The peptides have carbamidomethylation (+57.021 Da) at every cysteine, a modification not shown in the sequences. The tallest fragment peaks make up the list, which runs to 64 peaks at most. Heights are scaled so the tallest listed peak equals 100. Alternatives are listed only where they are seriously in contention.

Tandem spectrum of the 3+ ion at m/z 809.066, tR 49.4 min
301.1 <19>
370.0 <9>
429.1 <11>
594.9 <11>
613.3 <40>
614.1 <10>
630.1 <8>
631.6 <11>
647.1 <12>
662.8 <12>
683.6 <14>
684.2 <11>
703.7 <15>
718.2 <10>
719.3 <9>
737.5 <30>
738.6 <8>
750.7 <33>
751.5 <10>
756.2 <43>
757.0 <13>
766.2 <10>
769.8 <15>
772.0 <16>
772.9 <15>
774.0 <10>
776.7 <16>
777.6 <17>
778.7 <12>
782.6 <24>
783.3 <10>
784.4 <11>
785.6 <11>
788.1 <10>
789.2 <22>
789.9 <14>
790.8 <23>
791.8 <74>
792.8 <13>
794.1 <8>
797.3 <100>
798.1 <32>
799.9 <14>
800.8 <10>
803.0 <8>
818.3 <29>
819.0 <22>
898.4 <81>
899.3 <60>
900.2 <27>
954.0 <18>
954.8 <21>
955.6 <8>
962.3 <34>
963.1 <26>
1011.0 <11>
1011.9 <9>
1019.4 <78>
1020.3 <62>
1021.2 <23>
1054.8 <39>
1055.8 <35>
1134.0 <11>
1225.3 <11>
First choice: GTGTANQCPTIVGGTDTFAFKPGK, probability 99%
PTMs: only the fixed ones | Calculated monoisotopic mass: 2424.1744 Da | Intensity explained: 25% | Order not fixed by the main ion series: G1-T2, G3-T4, P9-I11, G13-D16, T17-F20, P22-K24
Matched peaks:
301.1 <19> <y3>
370.0 <9> <?>
429.1 <11> <y4>
594.9 <11> <?>
613.3 <40> <y12^2>
614.1 <10> <?>
630.1 <8> <?>
631.6 <11> <?>
647.1 <12> <?>
662.8 <12> <y13^2>
683.6 <14> <?>
684.2 <11> <?>
703.7 <15> <?>
718.2 <10> <?>
719.3 <9> <?>
737.5 <30> <?>
738.6 <8> <?>
750.7 <33> <?>
751.5 <10> <?>
756.2 <43> <?>
757.0 <13> <?>
766.2 <10> <b16^2>
769.8 <15> <?>
772.0 <16> <?>
772.9 <15> <?>
774.0 <10> <?>
776.7 <16> <?>
777.6 <17> <?>
778.7 <12> <?>
782.6 <24> <?>
783.3 <10> <?>
784.4 <11> <?>
785.6 <11> <?>
788.1 <10> <?>
789.2 <22> <?>
789.9 <14> <?>
790.8 <23> <?>
791.8 <74> <?>
792.8 <13> <?>
794.1 <8> <?>
797.3 <100> <?>
798.1 <32> <?>
799.9 <14> <?>
800.8 <10> <?>
803.0 <8> <?>
818.3 <29> <y16^2>
819.0 <22> <?>
898.4 <81> <y17^2>
899.3 <60> <?>
900.2 <27> <?>
954.0 <18> <?>
954.8 <21> <?>
955.6 <8> <?>
962.3 <34> <y18^2>
963.1 <26> <?>
1011.0 <11> <?>
1011.9 <9> <?>
1019.4 <78> <y19^2>
1020.3 <62> <?>
1021.2 <23> <?>
1054.8 <39> <y20^2>
1055.8 <35> <?>
1134.0 <11> <y22^2>
1225.3 <11> <?>

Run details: Peptides were generated by digestion with trypsin. For these spectra the fragmentation method was CID. Fragment masses are of low resolution, good to about 0.5 m/z.